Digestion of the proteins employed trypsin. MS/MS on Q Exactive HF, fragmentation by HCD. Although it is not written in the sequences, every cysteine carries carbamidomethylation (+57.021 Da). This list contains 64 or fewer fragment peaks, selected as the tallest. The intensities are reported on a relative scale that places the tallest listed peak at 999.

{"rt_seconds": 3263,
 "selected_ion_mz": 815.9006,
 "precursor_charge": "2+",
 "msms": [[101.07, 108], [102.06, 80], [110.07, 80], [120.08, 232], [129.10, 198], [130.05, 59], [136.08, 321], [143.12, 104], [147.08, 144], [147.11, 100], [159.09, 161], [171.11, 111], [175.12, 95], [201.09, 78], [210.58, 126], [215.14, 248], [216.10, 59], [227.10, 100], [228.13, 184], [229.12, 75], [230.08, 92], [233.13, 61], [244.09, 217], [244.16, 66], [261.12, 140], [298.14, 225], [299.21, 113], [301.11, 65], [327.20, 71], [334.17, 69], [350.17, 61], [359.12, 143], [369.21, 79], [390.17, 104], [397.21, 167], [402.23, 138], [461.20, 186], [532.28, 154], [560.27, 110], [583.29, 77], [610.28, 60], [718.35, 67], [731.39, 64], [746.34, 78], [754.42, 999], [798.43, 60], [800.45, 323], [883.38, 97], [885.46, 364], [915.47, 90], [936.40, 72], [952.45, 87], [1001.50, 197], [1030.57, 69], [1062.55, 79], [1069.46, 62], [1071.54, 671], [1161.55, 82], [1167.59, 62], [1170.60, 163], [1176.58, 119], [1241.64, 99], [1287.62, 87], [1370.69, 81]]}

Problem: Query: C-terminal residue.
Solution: Residue: arginine (R).

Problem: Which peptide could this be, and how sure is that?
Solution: YPEAVWMPPTGVQR
Conf.: 0.99
Also possible: none found

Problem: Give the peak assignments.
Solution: 754.42 is y7, 1071.54 is y9, 885.46 is y8, 136.08 is imm. Y, 298.14 is internal-PEA, 461.20 is b4, 397.21 is internal-PEAV, 1170.60 is y10, 159.09 is imm. W, 532.28 is a5, 261.12 is b2, 560.27 is b5, 101.07 is imm. Q, 390.17 is b3, 1241.64 is y11, 175.12 is y1, 1370.69 is y12, 102.06 is imm. E, 746.34 is b6, 583.29 is internal-PEAVW, 233.13 is a2